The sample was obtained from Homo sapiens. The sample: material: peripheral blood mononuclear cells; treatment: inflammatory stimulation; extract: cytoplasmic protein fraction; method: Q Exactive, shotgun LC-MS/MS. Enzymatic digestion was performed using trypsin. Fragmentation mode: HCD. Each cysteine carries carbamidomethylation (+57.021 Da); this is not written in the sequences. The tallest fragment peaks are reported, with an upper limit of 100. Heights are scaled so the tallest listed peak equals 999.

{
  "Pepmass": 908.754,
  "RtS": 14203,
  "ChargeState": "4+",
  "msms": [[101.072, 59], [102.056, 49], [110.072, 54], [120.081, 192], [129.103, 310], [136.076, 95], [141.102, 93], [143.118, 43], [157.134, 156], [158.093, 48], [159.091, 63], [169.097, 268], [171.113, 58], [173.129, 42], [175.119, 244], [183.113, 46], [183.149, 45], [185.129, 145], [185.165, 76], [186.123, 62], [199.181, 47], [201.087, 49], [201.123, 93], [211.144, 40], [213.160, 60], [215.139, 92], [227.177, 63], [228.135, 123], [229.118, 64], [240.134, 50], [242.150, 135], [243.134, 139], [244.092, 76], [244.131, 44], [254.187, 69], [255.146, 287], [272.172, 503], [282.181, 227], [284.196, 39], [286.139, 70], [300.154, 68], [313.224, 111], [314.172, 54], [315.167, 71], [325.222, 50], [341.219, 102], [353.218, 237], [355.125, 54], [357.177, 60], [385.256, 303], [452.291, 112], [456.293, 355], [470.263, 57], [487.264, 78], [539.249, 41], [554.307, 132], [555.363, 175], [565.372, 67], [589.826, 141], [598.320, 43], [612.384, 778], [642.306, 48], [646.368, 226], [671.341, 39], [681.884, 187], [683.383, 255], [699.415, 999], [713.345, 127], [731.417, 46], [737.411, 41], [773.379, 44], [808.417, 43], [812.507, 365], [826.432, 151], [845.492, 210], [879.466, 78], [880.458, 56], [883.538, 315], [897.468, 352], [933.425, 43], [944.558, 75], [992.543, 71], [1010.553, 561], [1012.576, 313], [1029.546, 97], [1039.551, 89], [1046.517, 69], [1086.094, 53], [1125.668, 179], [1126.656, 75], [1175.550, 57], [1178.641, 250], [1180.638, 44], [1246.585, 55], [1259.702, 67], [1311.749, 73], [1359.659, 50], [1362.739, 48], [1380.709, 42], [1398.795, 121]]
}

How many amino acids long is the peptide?
37 residues in total.

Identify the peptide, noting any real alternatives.
ALGVEQDLALPAIAVIGDQSSGKSSVLEALSGVALPR (confidence 0.99)

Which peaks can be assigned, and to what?
175.119 is y1 +R, 272.172 is y2 +P, 385.256 is y3 +L, 456.293 is y4 +A, 555.363 is y5 +V, 612.384 is y6 +G, 699.415 is y7 +S, 812.507 is y8 +L, 883.538 is y9 +A, 1012.576 is y10 +E, 1125.668 is y11 +L, 1398.795 is y14 +SSV, 1029.546 is y21++, 1086.094 is y22++ +I, 185.129 is b2 +AL, 242.150 is b3 +G, 341.219 is b4 +V, 470.263 is b5 +E, 598.320 is b6 +Q, 713.345 is b7 +D, 826.432 is b8 +L, 897.468 is b9 +A, 1010.553 is b10 +L, 1178.641 is b12 +PA, 158.093 is y1-NH3, 255.146 is y2-NH3, 808.417 is b8-H2O, 879.466 is b9-H2O, 992.543 is b10-H2O, 157.134 is a2, 313.224 is a4, 141.102 is internal PA-CO, 143.118 is internal LG-CO, 169.097 is internal PA, 171.113 is internal LG, 173.129 is internal LS-CO, 183.113 is internal LS-H2O, 183.149 is internal LP-CO, 185.165 is internal VI-CO, 186.123 is internal GK, 201.087 is internal EA, 201.123 is internal LS, 211.144 is internal LP, 213.160 is internal VI, 215.139 is internal LE-CO, 228.135 is internal GVA, 229.118 is internal VE, 243.134 is internal LE, 244.092 is internal QD, 244.131 is internal SGV, 282.181 is internal ALP, 284.196 is internal IAV, 286.139 is internal GVE, 300.154 is internal DLA, 314.172 is internal LEA, 315.167 is internal SGVA, 353.218 is internal ALPA, 357.177 is internal VEQ, 452.291 is internal PAIAV, 565.372 is internal PAIAVI, 101.072 is imm Q, 102.056 is imm E